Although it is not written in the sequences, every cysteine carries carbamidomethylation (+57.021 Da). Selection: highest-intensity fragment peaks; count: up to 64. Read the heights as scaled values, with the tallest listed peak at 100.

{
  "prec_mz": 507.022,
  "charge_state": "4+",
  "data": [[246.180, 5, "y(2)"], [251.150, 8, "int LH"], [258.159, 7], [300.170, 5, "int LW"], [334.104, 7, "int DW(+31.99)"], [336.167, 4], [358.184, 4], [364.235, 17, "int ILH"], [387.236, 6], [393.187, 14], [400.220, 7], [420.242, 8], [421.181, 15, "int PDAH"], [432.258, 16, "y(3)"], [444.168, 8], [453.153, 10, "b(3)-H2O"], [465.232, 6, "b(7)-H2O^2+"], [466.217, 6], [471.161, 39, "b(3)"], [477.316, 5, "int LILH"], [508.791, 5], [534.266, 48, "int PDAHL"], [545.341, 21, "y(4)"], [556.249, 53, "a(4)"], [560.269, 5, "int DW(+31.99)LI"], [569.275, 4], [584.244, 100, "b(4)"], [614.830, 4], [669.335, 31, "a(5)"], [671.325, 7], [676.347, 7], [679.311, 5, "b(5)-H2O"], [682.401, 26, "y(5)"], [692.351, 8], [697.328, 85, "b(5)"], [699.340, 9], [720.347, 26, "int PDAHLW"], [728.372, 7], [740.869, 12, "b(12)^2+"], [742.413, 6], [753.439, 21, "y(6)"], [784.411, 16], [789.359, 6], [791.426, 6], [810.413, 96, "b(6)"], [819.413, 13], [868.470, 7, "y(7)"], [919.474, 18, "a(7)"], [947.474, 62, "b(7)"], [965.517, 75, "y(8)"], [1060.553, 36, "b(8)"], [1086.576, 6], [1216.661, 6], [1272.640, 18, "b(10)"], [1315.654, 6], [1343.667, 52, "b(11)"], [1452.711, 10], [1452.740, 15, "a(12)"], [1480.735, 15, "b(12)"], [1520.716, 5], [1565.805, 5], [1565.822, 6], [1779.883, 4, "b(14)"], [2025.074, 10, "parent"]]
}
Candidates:
1. HDW(+31.99)LILHIPDAHLWVK	85%
PTMs: dioxidation on W3
Elemental formula: C97H141N25O23
Intensity explained: 82%
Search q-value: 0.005
Species: Mus musculus

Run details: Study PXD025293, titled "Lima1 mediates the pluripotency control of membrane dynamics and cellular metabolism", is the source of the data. Biological source: Mus musculus. Proteins were proteolysed with trypsin. These spectra were measured on timsTOF Pro. These are deconvoluted peaks, so an ion of higher charge, the precursor included, can appear at its 1+ m/z.